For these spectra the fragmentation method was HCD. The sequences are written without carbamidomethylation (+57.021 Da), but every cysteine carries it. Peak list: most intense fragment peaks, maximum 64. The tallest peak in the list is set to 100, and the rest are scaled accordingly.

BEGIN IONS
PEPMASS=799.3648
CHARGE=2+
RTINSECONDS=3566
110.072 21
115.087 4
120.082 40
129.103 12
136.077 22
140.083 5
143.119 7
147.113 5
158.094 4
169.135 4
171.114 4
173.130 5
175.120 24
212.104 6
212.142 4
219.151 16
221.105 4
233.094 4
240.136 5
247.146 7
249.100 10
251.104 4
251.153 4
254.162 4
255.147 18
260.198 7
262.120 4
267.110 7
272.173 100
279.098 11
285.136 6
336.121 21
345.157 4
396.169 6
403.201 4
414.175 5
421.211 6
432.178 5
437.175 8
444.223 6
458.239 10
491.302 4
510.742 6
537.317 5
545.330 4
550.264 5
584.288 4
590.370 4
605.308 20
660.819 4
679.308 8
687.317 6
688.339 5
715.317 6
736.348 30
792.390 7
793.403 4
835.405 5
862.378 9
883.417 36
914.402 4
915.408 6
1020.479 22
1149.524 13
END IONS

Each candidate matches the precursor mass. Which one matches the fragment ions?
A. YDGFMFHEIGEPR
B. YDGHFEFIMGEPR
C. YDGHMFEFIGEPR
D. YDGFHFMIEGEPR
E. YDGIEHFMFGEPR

Option E. b and y ions matched: 5 for A, 5 for B, 5 for C, 5 for D and 12 for E.

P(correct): 99%
What each peak is: 175.120 is y1, 272.173 is y2, 458.239 is y4, 605.308 is y5, 736.348 is y6, 883.417 is y7, 1020.479 is y8, 510.742 is y8^2+, 1149.524 is y9, 279.098 is b2, 336.121 is b3, 862.378 is b7, 158.094 is y1-17, 254.162 is y2-18, 255.147 is y2-17, 251.104 is a2, 143.119 is int. GI-28, 171.114 is int. GI, 249.100 is int. EH-18, 267.110 is int. EH, 285.136 is int. HF, 110.072 is Imm-H, 120.082 is Imm-F, 136.077 is Imm-Y